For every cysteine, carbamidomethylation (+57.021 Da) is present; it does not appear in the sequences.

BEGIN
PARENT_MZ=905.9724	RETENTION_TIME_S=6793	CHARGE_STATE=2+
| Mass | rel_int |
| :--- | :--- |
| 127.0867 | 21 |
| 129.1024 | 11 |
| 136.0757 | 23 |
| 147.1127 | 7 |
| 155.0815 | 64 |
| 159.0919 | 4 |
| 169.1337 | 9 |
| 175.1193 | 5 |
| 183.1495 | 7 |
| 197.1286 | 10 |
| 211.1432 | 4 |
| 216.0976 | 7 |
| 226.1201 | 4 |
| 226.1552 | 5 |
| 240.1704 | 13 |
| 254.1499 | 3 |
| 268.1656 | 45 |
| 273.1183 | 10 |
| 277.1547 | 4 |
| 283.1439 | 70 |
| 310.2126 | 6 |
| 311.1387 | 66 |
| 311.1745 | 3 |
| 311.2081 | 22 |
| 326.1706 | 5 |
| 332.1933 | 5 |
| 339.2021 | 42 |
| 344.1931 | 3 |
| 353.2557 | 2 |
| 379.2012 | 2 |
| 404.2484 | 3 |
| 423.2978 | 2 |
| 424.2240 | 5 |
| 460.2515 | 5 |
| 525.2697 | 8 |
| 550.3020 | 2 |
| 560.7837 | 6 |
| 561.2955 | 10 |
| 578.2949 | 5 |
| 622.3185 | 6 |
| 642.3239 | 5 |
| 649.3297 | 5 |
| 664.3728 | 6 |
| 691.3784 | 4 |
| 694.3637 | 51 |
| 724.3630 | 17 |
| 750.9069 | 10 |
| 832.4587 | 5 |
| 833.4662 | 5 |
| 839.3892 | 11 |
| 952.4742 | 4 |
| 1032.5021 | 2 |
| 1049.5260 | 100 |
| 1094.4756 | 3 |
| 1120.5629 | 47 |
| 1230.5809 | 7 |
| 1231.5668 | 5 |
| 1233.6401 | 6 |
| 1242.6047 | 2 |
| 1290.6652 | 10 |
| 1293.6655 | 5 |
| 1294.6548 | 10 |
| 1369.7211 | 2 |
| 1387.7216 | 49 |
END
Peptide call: FYLPGIAPIDYTQGQK (secure)
Intensity explained: 81%
Bond coverage: 13 of 15
Taxon: Nematostella vectensis
Measured neutral mass: 1809.930 Da
Specificity: one end was not made by the enzyme
Order not shown by the fragments: F1-Y2, G14-Q15
Matched peaks:
m/z 147.1127: y1
m/z 332.1933: y3
m/z 460.2515: y4
m/z 561.2955: y5
m/z 724.3630: y6
m/z 839.3892: y7
m/z 952.4742: y8
m/z 1049.5260: y9
m/z 525.2697: y9(2+)
m/z 1120.5629: y10
m/z 560.7837: y10(2+)
m/z 1233.6401: y11
m/z 1290.6652: y12
m/z 1387.7216: y13
m/z 694.3637: y13(2+)
m/z 750.9069: y14(2+)
m/z 311.1387: b2
m/z 424.2240: b3
m/z 578.2949: b5
m/z 691.3784: b6
m/z 129.1024: y1-18
m/z 1032.5021: y9-17
m/z 1369.7211: y13-18
m/z 283.1439: a2
m/z 550.3020: a5
m/z 127.0867: int(PG-28)
m/z 155.0815: int(PG)
m/z 183.1495: int(LP-28)
m/z 211.1432: int(LP)
m/z 268.1656: int(LPG)
m/z 277.1547: int(YL)
m/z 326.1706: int(PID)
m/z 339.2021: int(PGIA)
m/z 136.0757: immonium Y

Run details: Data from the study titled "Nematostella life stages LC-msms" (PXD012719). This sample is of Nematostella vectensis origin. Protein digestion was performed with trypsin. Data were collected with HCD fragmentation on Q Exactive.